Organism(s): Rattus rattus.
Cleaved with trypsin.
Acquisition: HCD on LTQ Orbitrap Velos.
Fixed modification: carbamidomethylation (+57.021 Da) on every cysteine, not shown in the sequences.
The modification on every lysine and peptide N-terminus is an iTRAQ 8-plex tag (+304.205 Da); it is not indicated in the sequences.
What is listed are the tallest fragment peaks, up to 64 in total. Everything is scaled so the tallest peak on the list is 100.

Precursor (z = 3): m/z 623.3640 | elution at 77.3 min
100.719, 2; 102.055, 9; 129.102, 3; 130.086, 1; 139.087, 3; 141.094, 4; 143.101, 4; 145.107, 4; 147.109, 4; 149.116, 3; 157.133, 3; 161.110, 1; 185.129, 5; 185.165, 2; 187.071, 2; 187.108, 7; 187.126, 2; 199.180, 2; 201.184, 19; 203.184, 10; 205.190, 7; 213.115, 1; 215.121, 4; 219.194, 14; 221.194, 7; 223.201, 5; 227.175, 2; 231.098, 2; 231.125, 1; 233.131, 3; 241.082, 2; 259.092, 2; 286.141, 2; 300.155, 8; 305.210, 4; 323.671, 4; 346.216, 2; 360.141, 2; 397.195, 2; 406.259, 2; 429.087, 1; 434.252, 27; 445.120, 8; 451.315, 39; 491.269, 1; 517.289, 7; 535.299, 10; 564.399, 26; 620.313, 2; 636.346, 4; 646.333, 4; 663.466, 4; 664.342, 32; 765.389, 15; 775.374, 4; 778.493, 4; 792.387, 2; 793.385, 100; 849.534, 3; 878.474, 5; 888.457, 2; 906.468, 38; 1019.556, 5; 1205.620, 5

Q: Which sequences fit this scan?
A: ETEEILADVLK
P(correct): 99%

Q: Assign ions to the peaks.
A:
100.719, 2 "none"; 102.055, 9 "imm. E"; 129.102, 3 "none"; 130.086, 1 "none"; 139.087, 3 "none"; 141.094, 4 "none"; 143.101, 4 "none"; 145.107, 4 "none"; 147.109, 4 "none"; 149.116, 3 "none"; 157.133, 3 "int(LA-28)"; 161.110, 1 "none"; 185.129, 5 "int(LA)"; 185.165, 2 "none"; 187.071, 2 "int(AD)"; 187.108, 7 "none"; 187.126, 2 "none"; 199.180, 2 "int(IL-28)"; 201.184, 19 "none"; 203.184, 10 "none"; 205.190, 7 "none"; 213.115, 1 "none"; 215.121, 4 "none"; 219.194, 14 "none"; 221.194, 7 "none"; 223.201, 5 "none"; 227.175, 2 "int(IL)"; 231.098, 2 "int(TE)"; 231.125, 1 "none"; 233.131, 3 "none"; 241.082, 2 "int(EE-18)"; 259.092, 2 "int(EE)"; 286.141, 2 "int(ADV)"; 300.155, 8 "int(LAD)"; 305.210, 4 "tag ion"; 323.671, 4 "none"; 346.216, 2 "none"; 360.141, 2 "int(TEE)"; 397.195, 2 "none"; 406.259, 2 "a1"; 429.087, 1 "none"; 434.252, 27 "b1"; 445.120, 8 "none"; 451.315, 39 "y1"; 491.269, 1 "none"; 517.289, 7 "b2-18"; 535.299, 10 "b2"; 564.399, 26 "y2"; 620.313, 2 "none"; 636.346, 4 "a3"; 646.333, 4 "b3-18"; 663.466, 4 "y3"; 664.342, 32 "b3"; 765.389, 15 "a4"; 775.374, 4 "b4-18"; 778.493, 4 "y4"; 792.387, 2 "none"; 793.385, 100 "b4"; 849.534, 3 "y5"; 878.474, 5 "a5"; 888.457, 2 "b5-18"; 906.468, 38 "b5"; 1019.556, 5 "b6"; 1205.620, 5 "b8"

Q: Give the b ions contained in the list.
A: b1, b2, b3, b4, b5, b6 and b8.

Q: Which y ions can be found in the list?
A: y1, y2, y3, y4 and y5.